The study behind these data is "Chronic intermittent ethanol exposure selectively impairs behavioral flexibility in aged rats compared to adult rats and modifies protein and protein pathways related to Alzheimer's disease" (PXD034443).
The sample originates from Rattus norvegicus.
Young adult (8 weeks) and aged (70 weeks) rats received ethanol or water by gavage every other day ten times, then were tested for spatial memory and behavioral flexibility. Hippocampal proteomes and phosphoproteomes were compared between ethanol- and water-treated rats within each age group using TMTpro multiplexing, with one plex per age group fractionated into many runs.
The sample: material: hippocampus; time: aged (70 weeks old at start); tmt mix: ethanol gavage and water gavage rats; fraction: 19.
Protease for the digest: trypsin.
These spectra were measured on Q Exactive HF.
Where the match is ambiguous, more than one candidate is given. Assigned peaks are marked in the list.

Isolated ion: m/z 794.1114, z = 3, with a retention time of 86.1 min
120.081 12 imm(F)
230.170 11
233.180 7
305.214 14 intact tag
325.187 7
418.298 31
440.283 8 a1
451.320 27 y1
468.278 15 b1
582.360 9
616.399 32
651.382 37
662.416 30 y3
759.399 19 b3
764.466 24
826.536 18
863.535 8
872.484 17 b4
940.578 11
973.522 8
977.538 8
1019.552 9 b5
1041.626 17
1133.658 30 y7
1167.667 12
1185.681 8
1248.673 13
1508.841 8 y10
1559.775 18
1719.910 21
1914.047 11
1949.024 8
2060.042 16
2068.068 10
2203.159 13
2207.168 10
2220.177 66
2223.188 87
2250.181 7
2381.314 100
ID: [+304.2071]-YYQLFLDSLRDPNK[+304.2071] (confidence 99%)
PTMs: a TMTpro tag on the N-terminus and a TMTpro tag on K14; Molecular formula: C98[13C]14H172N22[15N]4O30; Precursor mass error: +1.7 ppm; Explained intensity: 23%; Bonds covered: 7 of 13; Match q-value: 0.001; Protein: KIF-binding protein (Kifbp, Q4G074); Protein's organism: Rattus norvegicus; Precursor neutral mass: 2379.312 Da; Order taken from the database: Y2-Q3, L6-D7, S8-D11, P12-N13